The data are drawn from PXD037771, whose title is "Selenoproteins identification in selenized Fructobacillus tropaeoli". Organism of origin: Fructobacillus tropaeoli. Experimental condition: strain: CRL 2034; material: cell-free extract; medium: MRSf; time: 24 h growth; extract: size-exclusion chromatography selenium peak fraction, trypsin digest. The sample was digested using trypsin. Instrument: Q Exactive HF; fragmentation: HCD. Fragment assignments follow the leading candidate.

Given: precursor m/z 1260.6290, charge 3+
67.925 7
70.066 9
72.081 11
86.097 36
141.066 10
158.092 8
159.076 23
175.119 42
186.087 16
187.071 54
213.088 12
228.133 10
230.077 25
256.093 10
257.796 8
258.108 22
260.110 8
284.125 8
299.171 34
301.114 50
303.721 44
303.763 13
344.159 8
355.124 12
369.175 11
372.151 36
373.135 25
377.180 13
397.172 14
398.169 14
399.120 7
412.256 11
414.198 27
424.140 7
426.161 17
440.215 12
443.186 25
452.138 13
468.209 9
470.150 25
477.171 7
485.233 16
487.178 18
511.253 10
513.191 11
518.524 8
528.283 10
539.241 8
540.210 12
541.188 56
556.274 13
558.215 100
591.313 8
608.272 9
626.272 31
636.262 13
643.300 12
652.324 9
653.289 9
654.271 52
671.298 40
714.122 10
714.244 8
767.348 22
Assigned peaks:
175.12	y1 +R
377.18	y3 +SD
591.31	y5 +TL
187.07	b2 +DA
258.11	b3 +A
373.14	b4 +D
487.18	b5 +N
558.22	b6 +A
671.30	b7 +L
158.09	y1-NH3
355.12	b4-H2O
470.15	b5-NH3
541.19	b6-NH3
653.29	b7-H2O
654.27	b7-NH3
159.08	a2
643.30	a7
186.09	NA internal
213.09	DP internal
228.13	NI internal
230.08	DN internal
299.17	NAL internal
301.11	ADN internal
369.18	DPVG internal
372.15	AADN internal
412.26	NALI internal
414.20	DNAL internal
440.22	NIDP internal
70.07	imm. P
72.08	imm. V
86.10	imm. L/I
Assignment: DAADNALIVAGMENIDPVGVHTGDSIVVSPTQTLSDR picked at isotope +2
Est. probability: 90%
Mods: none | Calculated monoisotopic mass: 3776.8527 Da | Bond coverage: 9 of 36 | Protein match: Carbamoyl phosphate synthase large chain (carB, A0ABM9MYW1) | Observed mass: 3778.865 Da (M+2 peak) | Stretches of unproven order: D1-A2, I8-Q32, T33-L34, S35-D36